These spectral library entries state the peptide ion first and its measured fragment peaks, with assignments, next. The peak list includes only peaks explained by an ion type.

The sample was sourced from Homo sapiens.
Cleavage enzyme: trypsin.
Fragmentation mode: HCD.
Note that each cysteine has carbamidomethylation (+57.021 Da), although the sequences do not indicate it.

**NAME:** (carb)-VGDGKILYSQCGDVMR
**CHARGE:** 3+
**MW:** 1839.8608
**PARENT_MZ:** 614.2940
# peak_mz | Height | assignment
133.043 | 15 | imm C(cam)
136.076 | 81 | imm Y
175.119 | 39 | y1
216.097 | 16 | int. SQ
289.132 | 11 | y2-NH3
306.158 | 18 | y2
333.086 | 16 | int. CGD
405.228 | 71 | y3
424.178 | 9 | y7-H2O++
432.152 | 8 | int. CGDV
500.247 | 22 | b5
520.256 | 15 | y4
577.276 | 81 | y5
595.321 | 8 | b6-H2O
698.423 | 14 | a7
726.414 | 56 | b7
737.306 | 100 | y6
848.339 | 30 | y7-NH3
865.357 | 19 | y7
952.396 | 38 | y8
958.499 | 14 | b9-H2O
976.510 | 8 | b9
1104.567 | 8 | b10
1115.460 | 11 | y9
Assignment confidence: 99%

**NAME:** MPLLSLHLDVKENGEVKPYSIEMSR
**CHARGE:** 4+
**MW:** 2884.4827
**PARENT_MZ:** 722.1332
# peak_mz | Height | assignment
136.077 | 15 | imm Y
201.108 | 9 | a2
324.231 | 13 | int. PLL
342.186 | 27 | b3
491.742 | 24 | y8++
622.658 | 31 | y16+++
689.374 | 57 | y24++++
689.623 | 84 | y24++++ iso1
717.884 | 12 | parent-NH3++++
744.383 | 22 | y19+++
755.383 | 10 | y13++
782.075 | 13 | y20+++
792.457 | 6 | b7
811.087 | 50 | y21+++
819.903 | 17 | y14++
848.781 | 25 | y22+++
849.117 | 49 | y22+++ iso1
885.428 | 16 | y7
886.478 | 35 | y23+++
918.830 | 64 | y24+++
982.472 | 100 | y8
990.998 | 17 | y17++
1020.564 | 14 | b9
1047.528 | 11 | y18++
1048.037 | 16 | y18++ iso1
1110.559 | 10 | y9
1116.066 | 15 | y19++
Assignment confidence: 99%

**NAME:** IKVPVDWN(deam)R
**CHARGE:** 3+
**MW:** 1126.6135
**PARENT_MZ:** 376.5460
# peak_mz | Height | assignment
158.093 | 6 | y1-NH3
159.092 | 26 | imm W
169.134 | 36 | int. VP-CO
175.119 | 95 | y1
197.128 | 35 | int. VP
228.170 | 5 | int. KV
230.103 | 7 | y3-NH3++
242.186 | 24 | b2
273.120 | 17 | y2-NH3
290.146 | 31 | y2
312.156 | 28 | int. PVD
323.244 | 8 | b3-H2O
341.256 | 26 | b3
394.190 | 17 | y6++
438.306 | 6 | b4
476.225 | 97 | y3
591.253 | 100 | y4
690.322 | 10 | y5
787.373 | 39 | y6
Assignment confidence: 99%

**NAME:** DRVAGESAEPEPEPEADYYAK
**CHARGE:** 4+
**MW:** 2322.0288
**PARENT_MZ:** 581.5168
# peak_mz | Height | assignment
129.103 | 8 | y1-H2O
130.087 | 5 | y1-NH3
136.076 | 11 | imm Y
147.114 | 7 | y1
159.077 | 6 | int. SA
187.072 | 5 | int. GE
199.109 | 59 | int. EP-CO
201.088 | 6 | int. AE
209.093 | 9 | int. EP-H2O
218.151 | 10 | y2
227.104 | 100 | int. EP
255.110 | 5 | b2-NH3
272.137 | 4 | b2
288.119 | 4 | int. ESA
298.141 | 8 | int. AEP
324.157 | 9 | int. PEP
327.134 | 3 | int. YY
349.168 | 7 | b7-H2O++
350.136 | 4 | int. ADY
358.172 | 4 | b7++
371.202 | 5 | b3
381.215 | 8 | y3
384.688 | 5 | b8-H2O++
413.168 | 12 | int. PEAD
442.243 | 12 | b4
453.200 | 21 | int. EPEP
469.721 | 5 | y8-H2O++
478.724 | 57 | y8++
499.265 | 14 | b5
544.279 | 16 | y4
576.231 | 5 | int. PEADY
591.773 | 13 | y10++
592.274 | 13 | y10++ iso1
600.311 | 7 | a6
628.308 | 32 | b6
659.307 | 15 | y5
687.347 | 5 | a7
697.325 | 24 | b7-H2O
704.817 | 4 | y12++
715.340 | 25 | b7
730.344 | 27 | y6
739.301 | 4 | int. PEADYY
758.382 | 14 | a8
768.366 | 6 | b8-H2O
786.377 | 38 | b8
841.369 | 4 | y7-H2O
859.387 | 14 | y7
887.427 | 13 | a9
897.412 | 6 | b9-H2O
915.420 | 45 | b9
956.440 | 57 | y8
1113.524 | 3 | a11
1123.503 | 4 | b11-H2O
1141.518 | 13 | b11
1182.538 | 19 | y10
Assignment confidence: 99%

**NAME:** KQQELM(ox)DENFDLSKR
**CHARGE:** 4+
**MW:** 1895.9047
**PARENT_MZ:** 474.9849
# peak_mz | Height | assignment
120.082 | 42 | imm F
175.120 | 38 | y1
217.083 | 30 | int. DE-CO
239.151 | 11 | b2-H2O
240.099 | 15 | int. QE-H2O
240.135 | 15 | b2-NH3
245.078 | 23 | int. DE
252.170 | 25 | y4++
257.162 | 16 | b2
258.109 | 9 | int. QE
263.071 | 19 | int. M(ox)D
303.215 | 16 | y2
309.683 | 9 | y5++
359.121 | 14 | int. DEN
367.211 | 7 | b3-H2O
368.196 | 12 | b3-NH3
383.218 | 20 | y6++
385.221 | 25 | b3
386.167 | 8 | int. QQE
390.247 | 71 | y3
392.113 | 8 | int. M(ox)DE
431.726 | 8 | y7-NH3++
440.240 | 38 | y7++
458.986 | 15 | parent-CH4SO++++
459.234 | 19 | parent-CH4SO++++ iso1
495.756 | 31 | y8-H2O++
496.254 | 45 | b4-H2O
497.240 | 28 | b4-NH3
503.332 | 68 | y4
504.762 | 24 | y8++
514.264 | 100 | b4
553.270 | 8 | y9-H2O++
553.765 | 10 | y9-NH3++
562.275 | 85 | y9++
600.353 | 9 | y5-H2O
603.793 | 24 | y10-CH4SO++
609.340 | 19 | b5-H2O
610.326 | 23 | b5-NH3
618.360 | 77 | y5
627.353 | 50 | b5
635.792 | 42 | y10++
765.429 | 44 | y6
862.445 | 13 | y7-NH3
879.472 | 40 | y7
1008.516 | 9 | y8
Assignment confidence: 99%